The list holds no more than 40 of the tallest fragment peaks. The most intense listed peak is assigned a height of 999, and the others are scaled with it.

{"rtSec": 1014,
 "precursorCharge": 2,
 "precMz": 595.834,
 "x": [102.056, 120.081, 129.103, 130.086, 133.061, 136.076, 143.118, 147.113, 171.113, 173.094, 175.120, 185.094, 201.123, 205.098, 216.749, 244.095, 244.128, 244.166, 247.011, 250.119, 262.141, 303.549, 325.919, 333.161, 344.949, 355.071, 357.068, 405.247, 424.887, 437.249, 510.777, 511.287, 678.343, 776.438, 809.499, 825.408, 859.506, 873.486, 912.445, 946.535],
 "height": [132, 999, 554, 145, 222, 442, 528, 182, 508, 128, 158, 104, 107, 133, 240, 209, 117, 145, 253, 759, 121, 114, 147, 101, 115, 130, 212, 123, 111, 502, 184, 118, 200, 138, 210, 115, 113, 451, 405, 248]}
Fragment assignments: y1 (147.113); y2 (244.166); y7 (776.438); y8 (873.486); y8^2+ (437.249); y9^2+ (510.777); b2 (171.113); y1-18 (129.103); y1-17 (130.086); y8-64^2+ (405.247); a2 (143.118); int M[+15.9949]GK (333.161); F immonium (120.081)
Match: AVFPSIM[+15.9949]GKPK
ID confidence: 0.99
PTMs: oxidation on M7; Calculated mass: 1189.6529 Da; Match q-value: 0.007; Source protein: Actin-2 (H312_02253, A0A059F032); Location: 29-39; Precursor neutral mass: 1189.653 Da

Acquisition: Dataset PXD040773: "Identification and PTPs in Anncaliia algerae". This sample is of Anncaliia algerae origin. The study sought new polar tube proteins of the microsporidian Anncaliia algerae. Polar tubes were purified from germinated spores, and their proteins were extracted in three ways (total extract, SDS extract, and sequential SDS then DTT extract) and identified by LC-MS/MS. Proteins were cut into peptides with trypsin. Acquired on Q Exactive HF with HCD.